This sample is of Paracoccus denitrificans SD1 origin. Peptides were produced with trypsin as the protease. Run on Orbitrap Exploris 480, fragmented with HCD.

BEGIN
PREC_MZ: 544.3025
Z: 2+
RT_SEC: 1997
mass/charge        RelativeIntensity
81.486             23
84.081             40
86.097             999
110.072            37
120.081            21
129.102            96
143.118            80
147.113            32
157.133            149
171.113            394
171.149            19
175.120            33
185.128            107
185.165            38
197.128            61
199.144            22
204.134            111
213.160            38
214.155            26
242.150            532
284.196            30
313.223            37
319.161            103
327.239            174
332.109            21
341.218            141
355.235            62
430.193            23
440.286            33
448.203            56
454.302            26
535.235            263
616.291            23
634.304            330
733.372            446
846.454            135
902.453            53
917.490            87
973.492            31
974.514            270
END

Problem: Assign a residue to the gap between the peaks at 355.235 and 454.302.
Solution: Measured gap 99.067 versus residue mass 99.068: a match to valine (V).

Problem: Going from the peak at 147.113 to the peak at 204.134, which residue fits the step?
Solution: For a gap of 57.021, the match is glycine (G), with residue mass 57.021.

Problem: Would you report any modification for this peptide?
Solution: None to report.

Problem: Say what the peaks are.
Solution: 147.113 [y1 +K], 204.134 [y2 +G], 319.161 [y3 +D], 448.203 [y4 +E], 535.235 [y5 +S], 634.304 [y6 +V], 733.372 [y7 +V], 846.454 [y8 +I], 917.490 [y9 +A], 974.514 [y10 +G], 171.113 [b2 +IG], 242.150 [b3 +A], 355.235 [b4 +I], 454.302 [b5 +V], 129.102 [y1-H2O], 430.193 [y4-H2O], 616.291 [y6-H2O], 143.118 [a2], 214.155 [a3], 327.239 [a4], 157.133 [AI-CO internal], 171.149 [VV-CO internal], 185.128 [AI internal], 185.165 [IV-CO internal], 199.144 [VV internal], 213.160 [IV internal], 284.196 [AIV internal], 332.109 [SED internal], 341.218 [GAIV internal], 84.081 [immonium K-NH3], 86.097 [immonium L/I]

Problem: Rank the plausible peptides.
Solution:
* IGAIVVSEDGK (confidence 0.99)

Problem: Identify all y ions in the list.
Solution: y1, y2, y3, y4, y5, y6, y7, y8, y9 and y10.

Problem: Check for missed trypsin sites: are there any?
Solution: None present.

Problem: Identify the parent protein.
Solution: Putative signal-transduction protein with CBS domains (Pden_4477, A1BAJ7), residues 36 to 46.